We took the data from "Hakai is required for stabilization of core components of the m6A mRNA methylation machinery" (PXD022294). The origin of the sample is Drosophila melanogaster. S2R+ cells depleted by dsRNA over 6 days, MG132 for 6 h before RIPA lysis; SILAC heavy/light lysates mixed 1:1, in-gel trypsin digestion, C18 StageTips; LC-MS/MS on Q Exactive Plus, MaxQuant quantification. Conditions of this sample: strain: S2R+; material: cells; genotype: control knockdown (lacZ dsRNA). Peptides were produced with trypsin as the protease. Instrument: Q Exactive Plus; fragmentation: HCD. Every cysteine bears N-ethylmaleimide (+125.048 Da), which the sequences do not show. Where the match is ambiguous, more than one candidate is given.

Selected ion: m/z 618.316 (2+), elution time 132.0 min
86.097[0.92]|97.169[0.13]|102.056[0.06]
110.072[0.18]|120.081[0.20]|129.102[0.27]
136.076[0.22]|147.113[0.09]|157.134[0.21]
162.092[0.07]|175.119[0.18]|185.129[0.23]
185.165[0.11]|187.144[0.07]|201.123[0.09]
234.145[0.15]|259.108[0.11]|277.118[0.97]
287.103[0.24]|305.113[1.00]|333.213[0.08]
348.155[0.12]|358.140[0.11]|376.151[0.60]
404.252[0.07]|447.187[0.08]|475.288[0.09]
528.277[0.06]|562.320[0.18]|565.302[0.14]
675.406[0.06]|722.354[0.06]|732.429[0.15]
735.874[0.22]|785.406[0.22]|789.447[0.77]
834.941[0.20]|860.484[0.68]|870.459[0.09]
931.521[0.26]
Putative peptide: [+42.0106]-DFAAGGISAAVSK
How sure: fair, 75%
Marked peaks: 305.113 (b2) | 277.118 (a2) | 86.097 (Imm-L/I) | 789.447 (y9) | 860.484 (y10) | 376.151 (b3) | 129.102 (y1-18) | 931.521 (y11) | 287.103 (b2-18) | 120.081 (Imm-F) | 562.320 (y6) | 732.429 (y8) | 234.145 (y2) | 348.155 (a3) | 358.140 (b3-18) | 147.113 (y1) | 475.288 (y5) | 201.123 (int IS) | 447.187 (b4) | 333.213 (y3) | 404.252 (y4) | 675.406 (y7)